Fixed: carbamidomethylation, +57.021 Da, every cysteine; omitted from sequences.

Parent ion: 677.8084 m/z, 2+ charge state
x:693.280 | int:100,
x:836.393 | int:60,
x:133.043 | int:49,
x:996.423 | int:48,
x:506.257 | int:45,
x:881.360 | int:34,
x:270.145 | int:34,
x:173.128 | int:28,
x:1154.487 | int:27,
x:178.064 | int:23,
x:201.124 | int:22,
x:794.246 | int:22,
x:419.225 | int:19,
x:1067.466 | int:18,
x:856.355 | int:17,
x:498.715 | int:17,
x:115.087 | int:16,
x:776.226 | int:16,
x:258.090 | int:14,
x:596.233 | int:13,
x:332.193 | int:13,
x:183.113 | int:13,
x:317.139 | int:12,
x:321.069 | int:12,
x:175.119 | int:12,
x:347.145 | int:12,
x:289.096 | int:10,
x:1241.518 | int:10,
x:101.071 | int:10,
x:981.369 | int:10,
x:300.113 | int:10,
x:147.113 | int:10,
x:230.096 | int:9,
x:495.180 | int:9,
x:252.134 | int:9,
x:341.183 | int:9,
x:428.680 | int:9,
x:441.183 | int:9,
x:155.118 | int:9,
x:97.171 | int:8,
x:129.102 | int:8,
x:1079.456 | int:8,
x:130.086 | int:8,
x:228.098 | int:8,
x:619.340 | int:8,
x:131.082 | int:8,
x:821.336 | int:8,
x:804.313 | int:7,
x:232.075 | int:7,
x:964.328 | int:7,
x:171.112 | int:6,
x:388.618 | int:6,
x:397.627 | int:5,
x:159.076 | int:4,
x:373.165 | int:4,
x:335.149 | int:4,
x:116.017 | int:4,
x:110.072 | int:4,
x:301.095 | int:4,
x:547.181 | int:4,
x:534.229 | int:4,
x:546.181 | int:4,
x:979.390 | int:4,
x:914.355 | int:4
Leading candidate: LSSACCGLSSGQK (prob. 99%)
Formula: C52H91N17O21S2 | Explained intensity: 52% | Cleavages seen: 10 of 12 | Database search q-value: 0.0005 | Order not fixed by the main ion series: C6-G7, G11-Q12
Fragment assignments:
m/z 101.071: immonium Q
m/z 129.102: y_1-H2O
m/z 130.086: y_1-NH3
m/z 131.082: internal SA-CO
m/z 133.043: immonium C(cam)
m/z 147.113: y_1
m/z 159.076: internal SA
m/z 171.112: internal GL
m/z 173.128: a_2
m/z 183.113: b_2-H2O
m/z 201.124: b_2
m/z 232.075: internal AC
m/z 270.145: b_3-H2O
m/z 321.069: internal CC
m/z 332.193: y_3
m/z 341.183: b_4-H2O
m/z 419.225: y_4
m/z 498.715: y_9 2+
m/z 506.257: y_5
m/z 534.229: y_10 2+
m/z 619.340: y_6
m/z 836.393: y_8
m/z 979.390: y_9-NH3
m/z 996.423: y_9
m/z 1067.466: y_10
m/z 1154.487: y_11
m/z 1241.518: y_12

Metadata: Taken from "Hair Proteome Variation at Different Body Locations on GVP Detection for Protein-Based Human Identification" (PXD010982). The biological material was derived from Homo sapiens. Single hairs solubilised by ultrasonication in DTT/ammonium bicarbonate/sodium dodecanoate, alkylated, detergent removed by ethyl acetate extraction, spin-filter concentrated, trypsin digested; nano-LC C18 107-min gradient, Q Exactive Plus, positive mode, data-dependent top-10 HCD. Conditions of this sample: material: hair. Protein cleavage by trypsin. Acquired with HCD fragmentation.